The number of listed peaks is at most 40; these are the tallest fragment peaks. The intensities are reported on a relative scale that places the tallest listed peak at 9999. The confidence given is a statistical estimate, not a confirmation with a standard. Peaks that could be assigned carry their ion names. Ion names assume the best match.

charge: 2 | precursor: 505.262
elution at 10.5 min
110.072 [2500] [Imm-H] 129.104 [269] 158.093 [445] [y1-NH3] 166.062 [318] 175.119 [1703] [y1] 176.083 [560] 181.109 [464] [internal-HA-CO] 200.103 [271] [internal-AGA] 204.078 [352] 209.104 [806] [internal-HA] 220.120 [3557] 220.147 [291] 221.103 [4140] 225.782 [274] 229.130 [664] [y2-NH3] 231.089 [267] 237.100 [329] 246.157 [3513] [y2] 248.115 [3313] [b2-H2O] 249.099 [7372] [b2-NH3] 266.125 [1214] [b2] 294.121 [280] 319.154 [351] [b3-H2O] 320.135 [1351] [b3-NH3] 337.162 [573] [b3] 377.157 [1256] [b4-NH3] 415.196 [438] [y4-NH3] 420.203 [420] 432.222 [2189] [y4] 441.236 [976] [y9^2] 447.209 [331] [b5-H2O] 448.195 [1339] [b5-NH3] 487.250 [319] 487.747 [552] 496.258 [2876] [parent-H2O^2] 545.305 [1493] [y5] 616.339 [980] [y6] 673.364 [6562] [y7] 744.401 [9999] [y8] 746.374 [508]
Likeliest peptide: QHAGAIGEAR [confident, 99%]
Molecular formula: C41H68N16O14
Matched intensity: 81%
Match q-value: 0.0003
Order not shown by the fragments: G7-E8

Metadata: Sample species: Triticum aestivum. GFP-tagged wheat proteins TaRACK1B, TaSGT1 and TaHSP90 were transiently expressed in wheat protoplasts and immunoprecipitated to identify their co-purifying interacting proteins by LC-MS/MS. Each run holds the pull-down of one bait protein. Recorded for this sample: material: protoplasts; genotype: transient expression of TaSGT1-GFP; treatment: bait TaSGT1-GFP; time: 16 h after transfection; extract: immunoprecipitation eluate. The digestion used trypsin. Fragmentation method: HCD.